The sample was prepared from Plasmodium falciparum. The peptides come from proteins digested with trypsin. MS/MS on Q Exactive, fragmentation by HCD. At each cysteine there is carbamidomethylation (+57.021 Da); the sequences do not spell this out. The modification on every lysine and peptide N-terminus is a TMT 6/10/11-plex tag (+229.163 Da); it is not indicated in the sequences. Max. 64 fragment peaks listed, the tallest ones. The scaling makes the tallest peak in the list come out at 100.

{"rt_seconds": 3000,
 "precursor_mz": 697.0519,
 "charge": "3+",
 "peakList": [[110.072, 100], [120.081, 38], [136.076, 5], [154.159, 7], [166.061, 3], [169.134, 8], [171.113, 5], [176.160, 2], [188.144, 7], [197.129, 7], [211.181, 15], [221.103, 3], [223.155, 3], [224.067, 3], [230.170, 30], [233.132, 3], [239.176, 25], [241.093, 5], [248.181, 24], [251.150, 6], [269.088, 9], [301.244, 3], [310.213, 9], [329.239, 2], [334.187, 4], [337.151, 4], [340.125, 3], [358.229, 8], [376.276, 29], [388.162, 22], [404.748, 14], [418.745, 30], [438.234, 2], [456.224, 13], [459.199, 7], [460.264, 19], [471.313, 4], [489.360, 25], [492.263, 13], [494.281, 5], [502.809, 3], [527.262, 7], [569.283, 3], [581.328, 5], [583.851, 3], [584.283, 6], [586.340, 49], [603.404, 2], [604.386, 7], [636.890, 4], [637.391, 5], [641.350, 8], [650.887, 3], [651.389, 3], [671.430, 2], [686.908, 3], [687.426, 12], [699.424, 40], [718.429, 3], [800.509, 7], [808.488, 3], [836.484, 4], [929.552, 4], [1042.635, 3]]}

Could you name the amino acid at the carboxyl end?
K, that is, lysine.

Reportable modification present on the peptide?
Modified: yes (oxidation on M6 and oxidation on M10).

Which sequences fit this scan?
QIDLHM(+15.99)IEIM(+15.99)DIK
Certainty: 0.99

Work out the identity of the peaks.
110.072 (imm H) | 223.155 (int LH-CO) | 230.170 (intact tag) | 251.150 (int LH) | 358.229 (b1) | 376.276 (y1) | 418.745 (b5(2+)) | 471.313 (b2) | 489.360 (y2) | 492.263 (b6(2+)) | 586.340 (b3) | 604.386 (y3) | 671.430 (a4) | 687.426 (y4-CH4SO) | 699.424 (b4) | 800.509 (y5-CH4SO) | 808.488 (a5) | 836.484 (b5) | 929.552 (y6-CH4SO) | 1042.635 (y7-CH4SO)

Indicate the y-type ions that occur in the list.
y1, y2 and y3.

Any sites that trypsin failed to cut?
No site was missed.

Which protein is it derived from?
T-complex protein 1 subunit zeta (PF3D7_0608700, C6KST5), residues 189 to 201.